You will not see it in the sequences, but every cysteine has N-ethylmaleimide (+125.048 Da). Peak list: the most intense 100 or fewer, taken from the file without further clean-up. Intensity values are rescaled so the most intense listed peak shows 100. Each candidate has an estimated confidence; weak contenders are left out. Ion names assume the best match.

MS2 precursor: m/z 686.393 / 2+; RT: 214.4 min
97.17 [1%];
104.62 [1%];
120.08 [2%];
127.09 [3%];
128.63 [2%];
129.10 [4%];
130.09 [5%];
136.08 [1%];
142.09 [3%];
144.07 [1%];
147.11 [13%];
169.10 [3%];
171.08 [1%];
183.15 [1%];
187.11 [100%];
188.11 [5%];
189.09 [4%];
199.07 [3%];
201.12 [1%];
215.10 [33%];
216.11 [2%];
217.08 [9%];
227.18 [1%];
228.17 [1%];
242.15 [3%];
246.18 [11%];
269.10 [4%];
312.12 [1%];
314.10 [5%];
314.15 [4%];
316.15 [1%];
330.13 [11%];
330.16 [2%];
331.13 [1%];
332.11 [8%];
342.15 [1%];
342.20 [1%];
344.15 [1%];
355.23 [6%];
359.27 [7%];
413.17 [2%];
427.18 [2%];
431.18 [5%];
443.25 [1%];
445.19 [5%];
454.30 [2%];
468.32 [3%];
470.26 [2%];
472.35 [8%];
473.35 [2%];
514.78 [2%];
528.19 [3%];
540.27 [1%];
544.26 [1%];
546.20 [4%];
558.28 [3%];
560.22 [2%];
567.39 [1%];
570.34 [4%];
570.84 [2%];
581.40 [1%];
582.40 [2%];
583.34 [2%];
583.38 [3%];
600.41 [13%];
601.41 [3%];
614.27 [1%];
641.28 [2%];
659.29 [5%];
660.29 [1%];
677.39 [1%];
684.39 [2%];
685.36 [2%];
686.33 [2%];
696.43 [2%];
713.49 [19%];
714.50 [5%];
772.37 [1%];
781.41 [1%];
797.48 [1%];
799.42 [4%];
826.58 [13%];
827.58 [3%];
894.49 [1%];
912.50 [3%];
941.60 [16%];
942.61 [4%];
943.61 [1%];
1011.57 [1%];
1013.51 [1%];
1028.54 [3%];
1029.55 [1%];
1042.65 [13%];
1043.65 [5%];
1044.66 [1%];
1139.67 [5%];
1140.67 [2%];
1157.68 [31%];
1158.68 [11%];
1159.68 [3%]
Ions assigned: y1 = 147.11; y2 = 246.18; y3 = 359.27; y4 = 472.35; y5 = 600.41; y6 = 713.49; y7 = 826.58; y8 = 941.60; y9 = 1042.65; y10 = 1157.68; b2 = 215.10; b3 = 330.13; b4 = 431.18; b5 = 546.20; b6 = 659.29; b7 = 772.37; b9 = 1013.51; y1-18 = 129.10; y1-17 = 130.09; y2-18 = 228.17; y5-17 = 583.38; y10-18 = 1139.67; y10-18(2+) = 570.34; b3-18 = 312.12; b4-18 = 413.17; b5-18 = 528.19; b6-18 = 641.28; a2 = 187.11; p-18(2+) = 677.39; internal DT-28 = 189.09; internal DT-18 = 199.07; internal DT = 217.08; internal LI = 227.18; internal IQ = 242.15; internal DTD-18 = 314.10; internal VDT = 316.15; internal TDL = 330.16; internal DTD = 332.11; internal DLI = 342.20; internal LIQ = 355.23; internal TDLI = 443.25; internal DTDL = 445.19; internal QLLV = 454.30; internal LIQL = 468.32; internal DLIQ = 470.26; a2 iso1 = 188.11; b2 iso1 = 216.11; b3 iso1 = 331.13; y4 iso1 = 473.35; y10-18(2+) iso1 = 570.84; y5 iso1 = 601.41; b6 iso1 = 660.29; y6 iso1 = 714.50; y7 iso1 = 827.58; y8 iso1 = 942.61; y8 iso2 = 943.61; y9 iso1 = 1043.65; y9 iso2 = 1044.66; y10-18 iso1 = 1140.67; y10 iso1 = 1158.68; y10 iso2 = 1159.68
Best hit: DVDTDLIQLLVK (confident)
Mods: none | Elemental formula: C61H106N14O21 | Explained intensity: 86% | Bonds covered: 10 of 11 | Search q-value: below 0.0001 | Precursor neutral mass: 1370.771 Da | Order not shown by the fragments: D1-V2

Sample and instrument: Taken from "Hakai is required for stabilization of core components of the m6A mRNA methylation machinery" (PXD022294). The sample derives from Drosophila melanogaster. Sample conditions: strain: S2R+; material: cells; genotype: control knockdown (lacZ dsRNA). Digestion enzyme: trypsin. Instrument and fragmentation method: Q Exactive Plus, HCD.